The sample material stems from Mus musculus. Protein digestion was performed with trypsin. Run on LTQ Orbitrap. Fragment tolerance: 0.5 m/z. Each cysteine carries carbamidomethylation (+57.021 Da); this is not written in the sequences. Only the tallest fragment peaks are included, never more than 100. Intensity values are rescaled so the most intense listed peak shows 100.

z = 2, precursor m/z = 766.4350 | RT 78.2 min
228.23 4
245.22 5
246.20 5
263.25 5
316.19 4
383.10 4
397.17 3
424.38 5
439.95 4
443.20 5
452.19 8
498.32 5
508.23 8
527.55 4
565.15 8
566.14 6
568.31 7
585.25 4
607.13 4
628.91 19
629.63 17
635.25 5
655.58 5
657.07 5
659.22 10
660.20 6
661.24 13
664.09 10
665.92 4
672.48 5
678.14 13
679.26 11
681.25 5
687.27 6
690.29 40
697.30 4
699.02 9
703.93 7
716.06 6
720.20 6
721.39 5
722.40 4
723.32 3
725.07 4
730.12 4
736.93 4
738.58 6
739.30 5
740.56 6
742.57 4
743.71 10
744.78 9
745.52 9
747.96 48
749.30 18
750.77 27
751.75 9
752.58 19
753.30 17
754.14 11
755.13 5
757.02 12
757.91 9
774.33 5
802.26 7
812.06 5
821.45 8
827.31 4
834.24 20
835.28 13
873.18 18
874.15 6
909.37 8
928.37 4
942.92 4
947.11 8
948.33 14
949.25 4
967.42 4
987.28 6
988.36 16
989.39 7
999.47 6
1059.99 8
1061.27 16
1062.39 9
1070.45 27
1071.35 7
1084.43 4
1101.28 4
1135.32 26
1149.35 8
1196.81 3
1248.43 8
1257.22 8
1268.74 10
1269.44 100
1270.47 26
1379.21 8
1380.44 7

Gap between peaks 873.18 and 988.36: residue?
It works out to 115.18, which fits aspartate (D) (residue mass 115.03).

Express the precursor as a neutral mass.
The expression (m/z − 1.00728) × 2 evaluates to 1530.855 Da.

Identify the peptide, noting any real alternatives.
K(+6)QPALDVLYDVMK(+6) - 99%

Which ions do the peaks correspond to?
1269.44: y11
690.29: b12²⁺ or y12-H2O²⁺
1270.47: y11 iso1
873.18: y7
988.36: y8
661.24: y5
659.22: b6
1248.43: b11
1149.35: b10
989.39: y8 iso1
874.15: y7 iso1
774.33: y6
383.10: y3
1084.43: y9-NH3

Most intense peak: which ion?
That peak, m/z 1269.44, is y11: the last 11 residues (PALDVLYDVMK), charge 1+.

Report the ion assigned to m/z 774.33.
m/z 774.33 corresponds to y6, i.e. the last 6 residues (LYDVMK), charge 1+.

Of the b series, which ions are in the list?
b6, b10 and b11.